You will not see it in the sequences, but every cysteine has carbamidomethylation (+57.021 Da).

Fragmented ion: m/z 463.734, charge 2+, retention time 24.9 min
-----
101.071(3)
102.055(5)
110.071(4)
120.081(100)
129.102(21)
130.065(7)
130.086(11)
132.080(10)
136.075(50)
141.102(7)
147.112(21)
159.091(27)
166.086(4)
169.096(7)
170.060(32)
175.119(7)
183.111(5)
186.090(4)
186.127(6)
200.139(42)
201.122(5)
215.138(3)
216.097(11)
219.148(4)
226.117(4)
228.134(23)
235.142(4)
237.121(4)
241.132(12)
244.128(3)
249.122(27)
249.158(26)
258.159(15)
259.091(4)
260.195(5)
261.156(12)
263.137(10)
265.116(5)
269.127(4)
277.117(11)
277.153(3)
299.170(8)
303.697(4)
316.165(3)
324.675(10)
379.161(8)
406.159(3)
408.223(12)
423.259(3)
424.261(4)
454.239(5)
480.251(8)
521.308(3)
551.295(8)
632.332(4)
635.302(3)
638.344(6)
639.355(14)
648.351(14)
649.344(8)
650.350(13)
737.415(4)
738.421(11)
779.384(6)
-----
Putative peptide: FEEIFNK [almost certain, 99%]
Molecular formula: C44H63N9O13 | Matched intensity: 34% | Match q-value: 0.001 | Neutral mass: 925.453 Da | Order not fixed by the main ion series: none
Ion assignments: y1 147.112; y2 261.156; y3 408.223; y4 521.308; y5 650.350; y6 779.384; b2 277.117; b3 406.159; y1-H2O 129.102; y1-NH3 130.086; y2-NH3 244.128; y5-H2O 632.332; a2 249.122; Imm-E 102.055; Imm-F 120.081

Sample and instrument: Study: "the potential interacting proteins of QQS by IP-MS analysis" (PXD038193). The biological source of the sample is Arabidopsis thaliana. Sample conditions: material: anthers; time: flower stage 12-15; genotype: QQS overexpression (35S:QQS-Flag); extract: anti-FLAG immunoprecipitation. The protease used was trypsin. Note that the data were acquired on LTQ with HCD fragmentation.